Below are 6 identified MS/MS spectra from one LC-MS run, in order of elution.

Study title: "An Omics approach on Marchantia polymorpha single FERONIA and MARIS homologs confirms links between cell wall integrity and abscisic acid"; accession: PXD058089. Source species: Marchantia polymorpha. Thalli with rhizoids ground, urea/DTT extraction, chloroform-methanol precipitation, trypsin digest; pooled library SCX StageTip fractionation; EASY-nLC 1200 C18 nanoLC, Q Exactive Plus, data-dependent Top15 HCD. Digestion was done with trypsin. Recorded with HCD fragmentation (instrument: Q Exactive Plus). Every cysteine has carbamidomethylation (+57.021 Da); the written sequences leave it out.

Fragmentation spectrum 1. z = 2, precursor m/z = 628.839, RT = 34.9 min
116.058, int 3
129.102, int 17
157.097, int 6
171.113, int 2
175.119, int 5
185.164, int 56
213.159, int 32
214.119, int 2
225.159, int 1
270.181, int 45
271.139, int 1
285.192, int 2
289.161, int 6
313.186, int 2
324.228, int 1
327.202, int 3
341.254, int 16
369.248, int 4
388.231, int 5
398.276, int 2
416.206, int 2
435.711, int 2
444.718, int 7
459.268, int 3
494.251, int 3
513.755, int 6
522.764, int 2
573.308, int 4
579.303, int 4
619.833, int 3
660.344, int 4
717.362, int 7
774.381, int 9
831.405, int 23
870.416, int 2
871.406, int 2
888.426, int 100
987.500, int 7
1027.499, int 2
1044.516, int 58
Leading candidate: VIGVGGGGSNAVNR (99%)
Modifications: none; Calculated mass: 1255.6633 Da
Matched peaks:
- int(GV-CO), 129.10
- int(GV), 157.10
- int(IG), 171.11
- y1, 175.12
- a2, 185.16
- b2, 213.16
- int(VN), 214.12
- b3, 270.18
- int(GVGG), 271.14
- y2, 289.16
- int(IGVG), 327.20
- a4, 341.25
- b4, 369.25
- y3, 388.23
- y9^2+, 416.21
- y10-H2O^2+, 435.71
- y10^2+, 444.72
- y4, 459.27
- y11^2+, 494.25
- y12-H2O^2+, 513.76
- y12^2+, 522.76
- y5, 573.31
- y13^2+, 579.30
- p-H2O^2+, 619.83
- y6, 660.34
- y7, 717.36
- y8, 774.38
- y9, 831.41
- y10-H2O, 870.42
- y10-NH3, 871.41
- y10, 888.43
- y11, 987.50
- y12-NH3, 1027.50
- y12, 1044.52

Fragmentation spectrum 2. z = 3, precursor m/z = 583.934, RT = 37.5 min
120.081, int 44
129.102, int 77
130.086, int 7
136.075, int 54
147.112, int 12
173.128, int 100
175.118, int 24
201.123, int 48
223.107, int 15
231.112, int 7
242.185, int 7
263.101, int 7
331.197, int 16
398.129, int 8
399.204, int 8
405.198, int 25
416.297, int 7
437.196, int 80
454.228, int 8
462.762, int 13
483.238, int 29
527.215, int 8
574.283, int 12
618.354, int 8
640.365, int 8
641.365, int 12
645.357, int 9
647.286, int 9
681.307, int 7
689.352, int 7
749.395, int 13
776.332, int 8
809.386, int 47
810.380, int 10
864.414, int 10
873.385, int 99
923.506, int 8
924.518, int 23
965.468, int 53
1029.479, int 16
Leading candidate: ISYDNGAGVPEM[Oxidation]THSR (90%)
Modifications: oxidation on M12; Calculated mass: 1748.7788 Da
Matched peaks:
- Y immonium, 136.08
- a2, 173.13
- y1, 175.12
- b2, 201.12
- y3, 399.20
- y7-CH4SO^2+, 405.20
- y7^2+, 437.20
- y5, 647.29
- y6, 776.33
- y7-CH4SO, 809.39
- y7, 873.39
- y9, 1029.48
Probably mixed in: TVTDMSDKLR, 2+, precursor 583.30. Ions: y3 416.30, y5 618.35, y6 749.40, y8 965.47

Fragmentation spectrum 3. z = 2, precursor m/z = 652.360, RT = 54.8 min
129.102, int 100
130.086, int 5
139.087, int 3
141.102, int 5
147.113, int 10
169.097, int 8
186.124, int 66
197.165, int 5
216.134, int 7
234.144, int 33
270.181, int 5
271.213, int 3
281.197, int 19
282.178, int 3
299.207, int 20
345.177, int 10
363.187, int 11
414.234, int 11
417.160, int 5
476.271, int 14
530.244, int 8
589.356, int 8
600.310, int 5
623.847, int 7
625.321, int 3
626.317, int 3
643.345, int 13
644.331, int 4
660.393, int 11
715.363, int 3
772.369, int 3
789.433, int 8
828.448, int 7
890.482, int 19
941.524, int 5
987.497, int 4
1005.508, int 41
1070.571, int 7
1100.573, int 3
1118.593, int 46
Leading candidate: GKLDTEALLESK (99%)
Modifications: none; Calculated mass: 1302.7031 Da
Matched peaks:
- y1-H2O, 129.10
- y1-NH3, 130.09
- y1, 147.11
- b2-NH3, 169.10
- b2, 186.12
- y2-H2O, 216.13
- y2, 234.14
- a3, 271.21
- b3-H2O, 281.20
- b3-NH3, 282.18
- b3, 299.21
- y3-H2O, 345.18
- y3, 363.19
- b4, 414.23
- int(DTEA), 417.16
- y4, 476.27
- y5, 589.36
- y11^2+, 623.85
- b6-H2O, 626.32
- y6, 660.39
- b7, 715.36
- y7, 789.43
- b8, 828.45
- y8, 890.48
- b9, 941.52
- y9-H2O, 987.50
- y9, 1005.51
- b10, 1070.57
- y10-H2O, 1100.57
- y10, 1118.59

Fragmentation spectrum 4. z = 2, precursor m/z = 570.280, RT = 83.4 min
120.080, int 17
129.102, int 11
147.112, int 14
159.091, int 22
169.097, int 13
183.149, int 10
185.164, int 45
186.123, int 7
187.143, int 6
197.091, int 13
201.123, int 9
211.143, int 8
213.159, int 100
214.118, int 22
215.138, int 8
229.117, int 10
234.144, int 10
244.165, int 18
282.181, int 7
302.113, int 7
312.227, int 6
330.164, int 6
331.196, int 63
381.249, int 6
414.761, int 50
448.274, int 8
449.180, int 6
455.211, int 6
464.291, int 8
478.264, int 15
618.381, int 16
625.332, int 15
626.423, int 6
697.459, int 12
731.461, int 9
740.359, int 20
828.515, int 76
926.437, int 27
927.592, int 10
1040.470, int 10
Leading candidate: VNWDFFPSK (99%)
Modifications: none; Calculated mass: 1138.5447 Da
Matched peaks:
- F immonium, 120.08
- y1-H2O, 129.10
- y1, 147.11
- W immonium, 159.09
- a2, 186.12
- b2-NH3, 197.09
- b2, 214.12
- y2, 234.14
- y3, 331.20
- int(WDF), 449.18
- y7-NH3^2+, 455.21
- y4, 478.26
- y5, 625.33
- y6, 740.36
- y7, 926.44
- y8, 1040.47
Probably mixed in: VLVPLAVSLTK, 2+, precursor 570.37. Ions: b2 213.16, b3 312.23, y4 448.27, y6 618.38, y7 731.46, y8 828.52

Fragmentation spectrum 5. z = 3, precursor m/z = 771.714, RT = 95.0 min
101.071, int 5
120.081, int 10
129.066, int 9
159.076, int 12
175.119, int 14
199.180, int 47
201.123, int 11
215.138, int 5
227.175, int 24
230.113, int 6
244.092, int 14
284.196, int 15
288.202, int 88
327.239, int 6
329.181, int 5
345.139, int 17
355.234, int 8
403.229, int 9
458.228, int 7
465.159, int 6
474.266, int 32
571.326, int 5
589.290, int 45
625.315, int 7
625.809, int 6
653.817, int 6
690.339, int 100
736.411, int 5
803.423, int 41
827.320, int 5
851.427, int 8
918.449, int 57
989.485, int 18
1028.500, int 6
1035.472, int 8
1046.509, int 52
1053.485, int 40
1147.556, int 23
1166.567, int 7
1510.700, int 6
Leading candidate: LLGASFFDSDLTGADLTDADLR (99%)
Modifications: none; Calculated mass: 2312.1172 Da
Matched peaks:
- int(GA-CO), 101.07
- F immonium, 120.08
- int(GA), 129.07
- int(AS), 159.08
- y1, 175.12
- a2, 199.18
- int(LT), 215.14
- b2, 227.18
- int(TGA), 230.11
- int(GAD), 244.09
- b3, 284.20
- y2, 288.20
- a4, 327.24
- int(LGAS), 329.18
- int(TGAD), 345.14
- b4, 355.23
- y3, 403.23
- int(FDSD), 465.16
- y4, 474.27
- b6-H2O, 571.33
- y5, 589.29
- y6, 690.34
- y7, 803.42
- b8, 851.43
- y8, 918.45
- y9, 989.49
- y10-H2O, 1028.50
- b10-H2O, 1035.47
- y10, 1046.51
- b10, 1053.49
- y11, 1147.56
- b11, 1166.57
- b15, 1510.70

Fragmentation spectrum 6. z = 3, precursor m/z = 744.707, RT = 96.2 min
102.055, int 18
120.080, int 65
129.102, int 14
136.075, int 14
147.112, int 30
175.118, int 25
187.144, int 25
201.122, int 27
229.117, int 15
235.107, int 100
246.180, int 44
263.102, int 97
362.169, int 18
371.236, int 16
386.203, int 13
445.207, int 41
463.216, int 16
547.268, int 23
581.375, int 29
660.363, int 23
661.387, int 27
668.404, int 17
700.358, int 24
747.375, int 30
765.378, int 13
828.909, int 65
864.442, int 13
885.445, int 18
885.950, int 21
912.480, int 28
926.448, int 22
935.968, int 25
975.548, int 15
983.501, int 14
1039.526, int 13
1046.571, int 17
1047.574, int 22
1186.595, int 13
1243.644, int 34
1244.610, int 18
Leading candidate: DFVTIGAEGVGFIHEIGEDVK (90%)
Modifications: none; Calculated mass: 2231.1110 Da
Matched peaks:
- E immonium, 102.06
- F immonium, 120.08
- y1-H2O, 129.10
- y1, 147.11
- int(VT), 201.12
- a2, 235.11
- y2, 246.18
- b2, 263.10
- b3, 362.17
- y7-H2O^2+, 386.20
- b4-H2O, 445.21
- b4, 463.22
- y5, 547.27
- y6, 660.36
- y13^2+, 700.36
- y16^2+, 828.91
- y17^2+, 885.45
- y17^2+ isotope, 885.95
- y8, 926.45
- y18^2+, 935.97
- y9, 1039.53
- y10, 1186.60
- y11, 1243.64